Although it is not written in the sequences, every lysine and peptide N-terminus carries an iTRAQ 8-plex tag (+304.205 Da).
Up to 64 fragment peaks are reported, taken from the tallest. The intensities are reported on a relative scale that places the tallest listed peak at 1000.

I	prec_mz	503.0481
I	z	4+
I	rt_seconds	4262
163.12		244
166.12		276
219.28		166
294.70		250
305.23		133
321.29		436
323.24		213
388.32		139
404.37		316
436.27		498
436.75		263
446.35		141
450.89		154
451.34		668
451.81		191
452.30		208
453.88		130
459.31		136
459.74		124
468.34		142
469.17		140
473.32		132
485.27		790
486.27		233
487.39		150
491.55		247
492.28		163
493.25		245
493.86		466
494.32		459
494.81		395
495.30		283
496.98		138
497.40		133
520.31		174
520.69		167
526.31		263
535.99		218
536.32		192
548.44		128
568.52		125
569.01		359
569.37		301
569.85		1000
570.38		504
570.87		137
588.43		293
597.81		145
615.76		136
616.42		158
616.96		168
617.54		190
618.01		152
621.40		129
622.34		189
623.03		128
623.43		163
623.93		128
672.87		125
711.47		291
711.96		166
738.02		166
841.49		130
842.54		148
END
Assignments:
- 451.34: y1
- 588.43: y2
- 436.27: y4^2
- 738.02: y8^2
- 404.37: b1
- 569.85: b6^2
- 711.47: b8^2
Candidates, best first:
- VMGGGKPWHK (almost certain, 99%)
Mass error: -8.7 ppm
Taxon: Rattus norvegicus
Residues whose order the peaks leave open: G3-K6, P7-W8

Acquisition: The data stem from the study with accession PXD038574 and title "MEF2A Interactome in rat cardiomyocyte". The analysed material came from Rattus norvegicus. Proteolysis was carried out with trypsin. Run on Orbitrap Fusion, fragmented with CID. Fragment tolerance: 0.5 m/z.